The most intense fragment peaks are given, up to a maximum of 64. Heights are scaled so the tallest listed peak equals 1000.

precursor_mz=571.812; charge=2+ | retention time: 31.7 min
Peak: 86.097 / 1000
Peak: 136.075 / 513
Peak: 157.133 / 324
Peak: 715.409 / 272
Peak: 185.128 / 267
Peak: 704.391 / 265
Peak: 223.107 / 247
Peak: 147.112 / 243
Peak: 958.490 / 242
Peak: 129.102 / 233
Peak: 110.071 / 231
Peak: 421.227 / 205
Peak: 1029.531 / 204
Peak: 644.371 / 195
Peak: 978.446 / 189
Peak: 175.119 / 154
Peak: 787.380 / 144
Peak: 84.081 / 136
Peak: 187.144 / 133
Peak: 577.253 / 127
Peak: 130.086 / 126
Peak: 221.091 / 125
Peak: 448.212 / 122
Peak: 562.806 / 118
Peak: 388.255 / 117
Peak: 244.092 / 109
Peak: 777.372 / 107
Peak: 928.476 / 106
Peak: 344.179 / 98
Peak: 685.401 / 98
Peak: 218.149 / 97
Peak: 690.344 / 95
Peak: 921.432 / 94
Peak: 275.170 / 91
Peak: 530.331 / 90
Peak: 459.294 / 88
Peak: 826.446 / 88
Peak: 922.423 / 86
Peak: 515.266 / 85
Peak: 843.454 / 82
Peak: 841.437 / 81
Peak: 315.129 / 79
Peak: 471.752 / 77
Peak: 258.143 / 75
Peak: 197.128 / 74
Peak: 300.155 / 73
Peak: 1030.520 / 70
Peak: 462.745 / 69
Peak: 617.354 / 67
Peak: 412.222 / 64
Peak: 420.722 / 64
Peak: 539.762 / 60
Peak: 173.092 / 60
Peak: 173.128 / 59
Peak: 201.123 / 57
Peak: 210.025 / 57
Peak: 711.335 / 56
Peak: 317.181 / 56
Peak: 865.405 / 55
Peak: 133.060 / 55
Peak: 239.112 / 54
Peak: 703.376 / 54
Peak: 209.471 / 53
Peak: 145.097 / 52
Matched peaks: 147.11 [y1 +K]; 275.17 [y2 +Q]; 388.26 [y3 +L]; 459.29 [y4 +A]; 530.33 [y5 +A]; 644.37 [y6 +N]; 715.41 [y7 +A]; 958.49 [y9 +DQ]; 1029.53 [y10 +A]; 515.27 [y10++]; 185.13 [b2 +IA]; 300.16 [b3 +D]; 129.10 [y1-H2O]; 130.09 [y1-NH3]; 258.14 [y2-NH3]; 826.45 [y8-NH3]; 157.13 [a2]; 562.81 [parent-H2O++]; 244.09 [int(DQ)]; 315.13 [int(ADQ)]; 84.08 [imm(K-NH3)]; 86.10 [imm(L/I)]
First choice: IADQANAALQK [confident]
Modifications: none
Molecular formula: C48H83N15O17
Monoisotopic mass: 1141.6091 Da
Explained intensity: 48%
Organism: Amycolatopsis mediterranei
Probably co-isolated: YGGSSLESADR (2+, m/z 571.26): 175.12 [y1]; 221.09 [b2]; 448.21 [y4]; 577.25 [y5]; 690.34 [y6]; 777.37 [y7]; 978.45 [y10]

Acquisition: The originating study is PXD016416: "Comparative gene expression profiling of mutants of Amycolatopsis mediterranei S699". The sample was obtained from Amycolatopsis mediterranei S699. Recorded for this sample: material: cells. Protein cleavage by trypsin. Acquisition was done on Q Exactive.